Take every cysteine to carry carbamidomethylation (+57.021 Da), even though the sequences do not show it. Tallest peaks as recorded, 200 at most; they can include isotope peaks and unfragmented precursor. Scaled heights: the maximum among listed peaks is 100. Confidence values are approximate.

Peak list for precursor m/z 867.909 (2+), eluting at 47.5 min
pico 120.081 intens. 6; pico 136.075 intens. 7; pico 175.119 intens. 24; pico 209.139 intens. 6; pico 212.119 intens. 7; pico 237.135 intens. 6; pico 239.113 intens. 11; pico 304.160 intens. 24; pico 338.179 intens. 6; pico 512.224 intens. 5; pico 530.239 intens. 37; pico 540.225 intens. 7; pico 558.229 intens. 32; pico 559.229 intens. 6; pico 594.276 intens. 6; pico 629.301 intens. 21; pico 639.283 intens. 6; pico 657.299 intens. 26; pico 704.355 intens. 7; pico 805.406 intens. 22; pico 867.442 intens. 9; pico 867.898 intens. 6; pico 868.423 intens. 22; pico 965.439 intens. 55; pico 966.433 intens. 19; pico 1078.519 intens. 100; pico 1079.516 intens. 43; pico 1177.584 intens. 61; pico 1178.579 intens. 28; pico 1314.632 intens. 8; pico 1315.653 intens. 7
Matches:
#1 FGDTHVLCTASLEER | 99%
Elemental formula: C73H115N21O26S
Theoretical neutral mass: 1733.8043 Da
Bond coverage: 8 of 14
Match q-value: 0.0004
Neutral mass: 1733.803 Da
Order not shown by the fragments: F1-T4, A10-E13
Explained peaks:
- imm(F), 120.081
- y1, 175.119
- internal HV-28, 209.139
- internal HV, 237.135
- internal TH, 239.113
- y2, 304.160
- internal THV, 338.179
- a5, 530.239
- b5-18, 540.225
- b5, 558.229
- b5+i, 559.229
- a6, 629.301
- b6-18, 639.283
- b6, 657.299
- y6, 704.355
- y7, 805.406
- y8, 965.439
- y9, 1078.519
- y9+i, 1079.516
- y10, 1177.584
- y10+i, 1178.579
- y11, 1314.632

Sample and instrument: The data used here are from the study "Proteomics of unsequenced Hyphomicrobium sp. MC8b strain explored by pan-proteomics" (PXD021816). Sample origin: Hyphomicrobium sp. MC8b. Experimental condition: strain: MC8b; material: cells; medium: mineral minimal medium; time: exponential phase; genome: PRJEB40967. The sample was digested using trypsin. MS/MS acquired on Q Exactive HF.